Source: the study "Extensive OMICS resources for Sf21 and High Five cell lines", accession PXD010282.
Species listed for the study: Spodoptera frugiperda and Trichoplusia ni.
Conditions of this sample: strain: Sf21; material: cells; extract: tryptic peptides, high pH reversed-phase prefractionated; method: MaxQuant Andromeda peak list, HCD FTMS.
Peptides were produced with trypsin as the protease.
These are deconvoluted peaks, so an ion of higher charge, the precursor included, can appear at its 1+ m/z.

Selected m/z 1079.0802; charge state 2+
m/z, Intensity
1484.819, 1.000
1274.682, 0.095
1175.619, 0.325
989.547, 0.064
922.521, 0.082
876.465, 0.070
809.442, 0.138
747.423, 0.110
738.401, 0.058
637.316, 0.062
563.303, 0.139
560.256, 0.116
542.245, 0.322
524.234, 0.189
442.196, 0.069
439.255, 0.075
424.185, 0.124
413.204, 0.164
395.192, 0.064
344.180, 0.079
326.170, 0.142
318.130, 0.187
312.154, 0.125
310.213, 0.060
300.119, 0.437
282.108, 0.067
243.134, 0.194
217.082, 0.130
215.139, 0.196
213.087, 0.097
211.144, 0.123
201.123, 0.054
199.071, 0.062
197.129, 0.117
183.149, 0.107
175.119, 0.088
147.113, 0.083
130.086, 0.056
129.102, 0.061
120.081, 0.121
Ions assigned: 129.102 (y1-H2O+) | 130.086 (y1-NH3+) | 147.113 (y1+) | 183.149 (internal IP-CO) | 199.071 (internal SE-H2O) | 201.123 (internal IS) | 211.144 (internal IP) | 215.139 (a2+) | 217.082 (internal SE) | 243.134 (b2+) | 300.119 (internal SET-H2O) | 310.213 (internal PLV) | 312.154 (b3-H2O+) | 318.130 (internal SET) | 326.170 (internal ETI-H2O) | 344.180 (internal ETI) | 542.245 (b5-H2O+) | 560.256 (b5+) | 563.303 (y5+) | 747.423 (y7+) | 876.465 (y8+) | 989.547 (y9+) | 1175.619 (y11+) | 1274.682 (y12+) | 1484.819 (y14+)
Peptide call: EISETIPLVGELEALSSLEK, very high, 99%
Mods: none; Chemical formula: C95H161N21O35; Theoretical neutral mass: 2156.1464 Da; Error: -0.3 ppm; Cleavages seen: 10 of 19; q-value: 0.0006; Species: Spodoptera frugiperda; Measured neutral mass: 2156.146 Da; Residues the ladder does not order: E1-I2, S3-T5, P7-L8, G10-E11, A14-L15, S16-E19